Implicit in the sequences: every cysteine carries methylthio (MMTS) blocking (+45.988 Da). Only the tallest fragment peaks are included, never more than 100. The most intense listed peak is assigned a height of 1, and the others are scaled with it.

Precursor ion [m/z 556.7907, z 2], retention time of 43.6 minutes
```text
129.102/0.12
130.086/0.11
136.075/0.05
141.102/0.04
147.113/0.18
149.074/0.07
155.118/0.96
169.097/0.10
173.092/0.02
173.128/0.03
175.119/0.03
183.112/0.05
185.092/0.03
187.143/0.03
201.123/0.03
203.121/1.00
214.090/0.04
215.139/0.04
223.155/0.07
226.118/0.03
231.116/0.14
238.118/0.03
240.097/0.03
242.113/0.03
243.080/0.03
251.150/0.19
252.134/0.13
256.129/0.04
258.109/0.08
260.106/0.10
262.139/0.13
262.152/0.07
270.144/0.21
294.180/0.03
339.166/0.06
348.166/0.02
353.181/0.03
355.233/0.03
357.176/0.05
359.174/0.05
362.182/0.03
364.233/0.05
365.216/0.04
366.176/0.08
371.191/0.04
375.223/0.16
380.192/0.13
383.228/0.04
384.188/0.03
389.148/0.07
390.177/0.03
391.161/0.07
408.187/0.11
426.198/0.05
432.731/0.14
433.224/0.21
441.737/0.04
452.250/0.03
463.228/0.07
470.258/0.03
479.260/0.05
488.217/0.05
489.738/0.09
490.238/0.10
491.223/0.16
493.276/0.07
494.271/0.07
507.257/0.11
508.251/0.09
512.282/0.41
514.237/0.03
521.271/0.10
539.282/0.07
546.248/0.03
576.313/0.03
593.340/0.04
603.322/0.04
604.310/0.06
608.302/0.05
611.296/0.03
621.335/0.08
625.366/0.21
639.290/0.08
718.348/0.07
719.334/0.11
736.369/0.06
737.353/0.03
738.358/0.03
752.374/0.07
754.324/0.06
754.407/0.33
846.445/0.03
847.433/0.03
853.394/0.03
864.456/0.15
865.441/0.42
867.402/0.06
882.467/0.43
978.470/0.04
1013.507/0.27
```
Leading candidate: VMQEIHLDK (prob. 99%)
PTMs: none
Error: -2.5 ppm
Matched intensity: 57%
Bonds covered: 8 of 8
Protein: CP-type G domain-containing protein (AXG93_4697s1010, A0A176VR49)
Location: 313-321
Precursor neutral mass: 1111.567 Da
Residues the ladder does not order: none
Peak assignments:
- a2+, 203.121
- y7+, 882.467
- y7-NH3+, 865.441
- y4+, 512.282
- y6+, 754.407
- y8+, 1013.507
- y5+, 625.366
- y7-NH3++, 433.224
- int IH, 251.150
- y1+, 147.113
- y3+, 375.223
- y7-H2O+, 864.456
- b2+, 231.116
- y7-H2O++, 432.731
- y2+, 262.139
- int EIH, 380.192
- y1-H2O+, 129.102
- y1-NH3+, 130.086
- y8++, 507.257
- int MQ, 260.106
- int QEIH, 508.251
- int HLD, 366.176
- int QE, 258.109
- int MQE, 389.148
- y4-H2O+, 494.271
- int EIHL, 493.276
- int IH-CO, 223.155
- b3+, 359.174
- int IHLD, 479.260
- int IHL, 364.233
- b4+, 488.217
- int QEI, 371.191
- y7++, 441.737
- int QEI-H2O, 353.181
- int EIH-H2O, 362.182
- int QE-H2O, 240.097
- b6+, 738.358

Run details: The sample comes from Marchantia polymorpha. The protease here was trypsin. Instrument and fragmentation method: Orbitrap Exploris 480, HCD.